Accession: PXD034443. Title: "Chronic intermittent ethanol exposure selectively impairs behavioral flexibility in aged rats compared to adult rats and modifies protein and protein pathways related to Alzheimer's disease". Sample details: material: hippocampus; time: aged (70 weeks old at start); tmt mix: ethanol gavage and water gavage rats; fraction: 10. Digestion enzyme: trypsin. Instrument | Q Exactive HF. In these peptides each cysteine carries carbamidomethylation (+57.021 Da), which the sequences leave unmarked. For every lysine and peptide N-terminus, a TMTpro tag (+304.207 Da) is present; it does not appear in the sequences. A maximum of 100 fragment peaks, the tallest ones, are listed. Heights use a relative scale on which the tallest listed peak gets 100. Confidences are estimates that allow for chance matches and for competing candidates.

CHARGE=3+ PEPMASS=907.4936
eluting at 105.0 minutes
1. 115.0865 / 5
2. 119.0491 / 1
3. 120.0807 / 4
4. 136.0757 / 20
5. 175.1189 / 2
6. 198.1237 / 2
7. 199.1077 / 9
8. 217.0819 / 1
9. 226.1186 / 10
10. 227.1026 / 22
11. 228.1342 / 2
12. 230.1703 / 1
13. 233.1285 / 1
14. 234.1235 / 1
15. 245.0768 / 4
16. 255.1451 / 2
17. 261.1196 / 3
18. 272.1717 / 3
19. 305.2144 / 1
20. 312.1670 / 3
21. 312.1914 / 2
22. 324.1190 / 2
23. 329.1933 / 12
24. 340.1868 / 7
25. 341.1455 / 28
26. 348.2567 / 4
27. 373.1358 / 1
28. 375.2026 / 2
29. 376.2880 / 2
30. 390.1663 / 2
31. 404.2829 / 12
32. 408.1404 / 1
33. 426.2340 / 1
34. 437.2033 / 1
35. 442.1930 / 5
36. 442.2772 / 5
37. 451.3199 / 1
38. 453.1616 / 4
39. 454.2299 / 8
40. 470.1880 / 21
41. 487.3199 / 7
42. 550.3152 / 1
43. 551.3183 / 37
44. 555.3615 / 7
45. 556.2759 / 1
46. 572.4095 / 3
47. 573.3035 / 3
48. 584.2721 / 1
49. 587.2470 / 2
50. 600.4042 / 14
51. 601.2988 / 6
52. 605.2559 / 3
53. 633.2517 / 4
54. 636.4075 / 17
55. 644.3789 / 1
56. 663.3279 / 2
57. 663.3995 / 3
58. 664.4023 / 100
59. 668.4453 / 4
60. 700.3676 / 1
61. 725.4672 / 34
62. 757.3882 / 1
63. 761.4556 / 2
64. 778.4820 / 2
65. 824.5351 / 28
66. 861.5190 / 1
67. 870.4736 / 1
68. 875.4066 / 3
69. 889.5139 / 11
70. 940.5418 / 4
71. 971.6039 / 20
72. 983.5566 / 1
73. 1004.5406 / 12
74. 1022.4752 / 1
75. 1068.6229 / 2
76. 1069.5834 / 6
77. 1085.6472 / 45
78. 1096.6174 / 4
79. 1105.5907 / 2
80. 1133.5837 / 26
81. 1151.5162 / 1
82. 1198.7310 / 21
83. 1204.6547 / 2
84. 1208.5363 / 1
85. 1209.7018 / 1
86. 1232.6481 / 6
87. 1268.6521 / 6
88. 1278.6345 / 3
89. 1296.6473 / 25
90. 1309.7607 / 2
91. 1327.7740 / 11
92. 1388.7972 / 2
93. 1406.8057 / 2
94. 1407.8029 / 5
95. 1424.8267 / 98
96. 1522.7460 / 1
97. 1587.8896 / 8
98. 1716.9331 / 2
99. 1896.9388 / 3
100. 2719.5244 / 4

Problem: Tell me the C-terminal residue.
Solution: Arginine, R.

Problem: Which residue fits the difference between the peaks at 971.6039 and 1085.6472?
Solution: It works out to 114.0433, which fits asparagine (N) (residue mass 114.0429).

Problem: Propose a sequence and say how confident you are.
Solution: VM[Oxidation]IPQDEYPEINFVGLLIGPR
Assignment confidence: 0.99

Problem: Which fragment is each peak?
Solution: 120.08 [immonium F], 136.08 [immonium Y], 175.12 [y1], 198.12 [PQ-28 internal], 199.11 [PE-28 internal], 217.08 [DE-28 internal], 226.12 [PQ internal], 227.10 [PE internal], 228.13 [IN internal], 245.08 [DE internal], 255.15 [y2-17], 272.17 [y2], 305.21 [tag ion], 312.17 [y3-17], 329.19 [y3], 340.19 [PEI internal], 341.15 [PQD internal], 373.14 [QDE internal], 375.20 [INF internal], 376.29 [a1], 390.17 [EYP internal], 404.28 [b1], 408.14 [DEY internal], 442.28 [y4], 454.23 [IPQD internal], 470.19 [PQDE internal], 487.32 [b2-64], 551.32 [b2], 555.36 [y5], 600.40 [b3-64], 601.30 [PEINF internal], 633.25 [PQDEY internal], 636.41 [a3], 664.40 [b3], 668.45 [y6], 700.37 [PEINFV internal], 725.47 [y7], 761.46 [b4], 824.54 [y8], 861.52 [a5], 889.51 [b5], 940.54 [b6-64], 971.60 [y9], 1004.54 [b6], 1068.62 [y10-17], 1069.58 [b7-64], 1085.65 [y10], 1105.59 [a7], 1133.58 [b7], 1198.73 [y11], 1232.65 [b8-64], 1268.65 [a8], 1278.63 [b8-18], 1296.65 [b8], 1309.76 [y12-18], 1327.77 [y12], 1406.81 [y13-18], 1407.80 [y13-17], 1424.83 [y13], 1522.75 [b10], 1587.89 [y14], 1716.93 [y15], 1896.94 [b13]

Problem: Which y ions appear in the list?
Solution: y1, y2, y3, y4, y5, y6, y7, y8, y9, y10, y11, y12, y13, y14 and y15.

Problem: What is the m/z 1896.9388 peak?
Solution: Ion b13 is the peak at m/z 1896.9388: the first 13 residues (VMIPQDEYPEINF), charge 1+.

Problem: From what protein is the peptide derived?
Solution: Splicing factor 1 (Sf1, F1LM37), residues 142 to 162; it is shared, with other genes numbering 1.